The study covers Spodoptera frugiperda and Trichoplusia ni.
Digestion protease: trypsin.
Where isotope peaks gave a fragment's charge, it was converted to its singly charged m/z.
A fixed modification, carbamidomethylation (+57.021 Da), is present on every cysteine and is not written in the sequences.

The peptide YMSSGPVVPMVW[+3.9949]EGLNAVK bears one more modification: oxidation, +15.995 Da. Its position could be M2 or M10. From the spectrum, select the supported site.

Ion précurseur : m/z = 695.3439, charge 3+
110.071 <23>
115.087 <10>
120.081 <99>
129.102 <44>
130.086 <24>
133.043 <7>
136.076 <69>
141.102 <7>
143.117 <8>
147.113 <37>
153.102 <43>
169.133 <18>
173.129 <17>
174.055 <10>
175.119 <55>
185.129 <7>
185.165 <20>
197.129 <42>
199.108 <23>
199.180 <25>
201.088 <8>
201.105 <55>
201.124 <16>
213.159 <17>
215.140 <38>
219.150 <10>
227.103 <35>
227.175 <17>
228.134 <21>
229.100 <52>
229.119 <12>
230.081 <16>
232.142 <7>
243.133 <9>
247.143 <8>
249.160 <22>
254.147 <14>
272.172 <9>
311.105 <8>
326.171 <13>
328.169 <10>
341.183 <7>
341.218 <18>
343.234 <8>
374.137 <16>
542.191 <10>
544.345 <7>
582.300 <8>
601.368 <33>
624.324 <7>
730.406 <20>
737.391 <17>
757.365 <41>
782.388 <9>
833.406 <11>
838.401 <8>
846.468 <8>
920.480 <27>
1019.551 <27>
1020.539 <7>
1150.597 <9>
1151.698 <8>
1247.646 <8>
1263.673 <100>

The fragment evidence, b(5)+ at 542.191, y(10)+ at 1150.597 and y(11)+ at 1247.646, agrees with M2 but not with M10. YM[+15.9949]SSGPVVPMVW[+3.9949]EGLNAVK, modified at M2.

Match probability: 0.90
Ions assigned: y(1)+ 147.113, y(5)+ 544.345, y(6)+ 601.368, y(7)+ 730.406, y(8)+ 920.480, y(9)+ 1019.551, y(10)+ 1150.597, y(11)+ 1247.646, y(11)++ 624.324, b(2)+ 311.105, b(5)+ 542.191, y(1)-H2O+ 129.102, y(1)-NH3+ 130.086, int GPV 254.147, int VPM 328.169, int SGPV 341.183, imm. Y 136.076